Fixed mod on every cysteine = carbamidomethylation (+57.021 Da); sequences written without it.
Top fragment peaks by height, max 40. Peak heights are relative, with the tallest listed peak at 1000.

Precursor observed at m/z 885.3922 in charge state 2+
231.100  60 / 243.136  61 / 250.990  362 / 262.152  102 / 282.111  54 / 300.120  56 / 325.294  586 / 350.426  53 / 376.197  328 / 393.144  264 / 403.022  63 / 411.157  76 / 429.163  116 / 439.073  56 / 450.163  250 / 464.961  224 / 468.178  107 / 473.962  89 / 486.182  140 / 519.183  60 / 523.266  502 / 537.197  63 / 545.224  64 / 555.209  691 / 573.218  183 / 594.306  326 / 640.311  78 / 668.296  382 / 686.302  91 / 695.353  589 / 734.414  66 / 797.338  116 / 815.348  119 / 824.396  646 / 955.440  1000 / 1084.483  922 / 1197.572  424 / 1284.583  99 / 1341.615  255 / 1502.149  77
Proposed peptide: [Gln->pyro-Glu]-QSTEGSLEMETAFNSR, probability 99%
Mods: cyclisation to pyroglutamate on the N-terminus
Monoisotopic mass: 1768.7574 Da
Error: +7.0 ppm
Backbone bonds with an ion: 12 of 15
From protein: Synaptotagmin-16 (SYT16, Q17RD7)
Position in protein: 299-314
Protein's organism: Homo sapiens
Precursor neutral mass: 1768.770 Da
Residues the ladder does not order: Q1-T3, S15-R16
Matched peaks: 955.440 [y8], 1084.483 [y9], 555.209 [b6-H2O], 824.396 [y7], 695.353 [y6], 523.266 [y4], 1197.572 [y10], 668.296 [b7-H2O], 376.197 [y3], 594.306 [y5], 1341.615 [y12], 573.218 [b6], 486.182 [b5], 815.348 [b8], 429.163 [b4], 797.338 [b8-H2O], 468.178 [b5-H2O], 262.152 [y2], 1284.583 [y11], 686.302 [b7], 411.157 [b4-H2O], 545.224 [a6], 243.136 [int(LE)], 231.100 [int(TE)], 300.120 [b3], 282.111 [b3-H2O]

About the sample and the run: Organism(s): Homo sapiens. Enzyme: trypsin. Fragmentation was carried out by HCD.